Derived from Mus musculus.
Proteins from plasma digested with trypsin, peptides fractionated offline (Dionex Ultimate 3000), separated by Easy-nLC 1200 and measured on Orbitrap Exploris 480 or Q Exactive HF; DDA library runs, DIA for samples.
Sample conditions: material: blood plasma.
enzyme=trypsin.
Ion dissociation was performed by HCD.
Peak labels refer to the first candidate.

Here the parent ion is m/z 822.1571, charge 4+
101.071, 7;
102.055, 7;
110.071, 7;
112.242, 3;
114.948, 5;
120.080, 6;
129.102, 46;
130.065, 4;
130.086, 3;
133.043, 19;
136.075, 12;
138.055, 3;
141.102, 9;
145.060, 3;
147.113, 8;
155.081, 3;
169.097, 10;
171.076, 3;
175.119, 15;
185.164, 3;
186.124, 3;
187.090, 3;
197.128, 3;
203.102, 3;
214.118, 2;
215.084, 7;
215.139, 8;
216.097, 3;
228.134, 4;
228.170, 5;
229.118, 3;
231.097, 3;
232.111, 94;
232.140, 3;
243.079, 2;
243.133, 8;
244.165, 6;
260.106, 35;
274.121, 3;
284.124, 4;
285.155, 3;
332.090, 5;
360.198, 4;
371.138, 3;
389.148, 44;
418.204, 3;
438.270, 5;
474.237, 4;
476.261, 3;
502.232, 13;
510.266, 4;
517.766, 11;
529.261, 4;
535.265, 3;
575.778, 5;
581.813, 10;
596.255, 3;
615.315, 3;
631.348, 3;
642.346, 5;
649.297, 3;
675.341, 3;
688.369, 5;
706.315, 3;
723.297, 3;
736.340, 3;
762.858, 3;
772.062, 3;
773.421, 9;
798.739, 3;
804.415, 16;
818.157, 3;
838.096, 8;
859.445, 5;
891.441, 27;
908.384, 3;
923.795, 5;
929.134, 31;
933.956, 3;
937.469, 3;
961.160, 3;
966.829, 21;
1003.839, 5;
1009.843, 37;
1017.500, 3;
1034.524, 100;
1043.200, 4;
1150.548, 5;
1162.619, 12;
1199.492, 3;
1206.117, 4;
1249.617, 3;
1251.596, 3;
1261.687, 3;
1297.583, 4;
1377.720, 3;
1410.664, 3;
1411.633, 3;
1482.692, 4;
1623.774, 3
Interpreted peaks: [(102.055, "imm(E)"), (133.043, "a1"), (136.075, "imm(Y)"), (175.119, "y1"), (186.124, "internal NV-28"), (197.128, "internal PV"), (214.118, "internal NV"), (215.139, "internal EI-28"), (228.134, "internal IN"), (228.170, "internal VK"), (229.118, "internal VE"), (232.111, "a2"), (243.133, "internal EI"), (260.106, "b2"), (274.121, "internal LC(+57.02)"), (285.155, "internal GIN"), (371.138, "b3-18"), (389.148, "b3"), (418.204, "y3"), (474.237, "a4"), (502.232, "b4"), (517.766, "y8^2"), (581.813, "y9^2"), (615.315, "b5"), (631.348, "y10^2"), (675.341, "y5"), (688.369, "y11^2"), (773.421, "y13^2"), (859.445, "y15^2"), (937.469, "y7"), (1017.500, "y8-17"), (1034.524, "y8"), (1162.619, "y9"), (1261.687, "y10")]
First choice: C(+57.02)VEILC(+57.02)TPPRVENGDGINVKPVYKENER [0.90]
PTMs: carbamidomethylation on C1 and carbamidomethylation on C6; Calculated monoisotopic mass: 3284.6282 Da; Share of listed intensity explained: 52%; Cleavages seen: 14 of 27; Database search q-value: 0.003; Protein: Complement factor H (Cfh, P06909); Protein's organism: Mus musculus; Precursor neutral mass: 3284.599 Da; Order not shown by the fragments: C1-V2, C6-N13, G14-D15, G16-I17, V22-Y23, K24-E25, N26-E27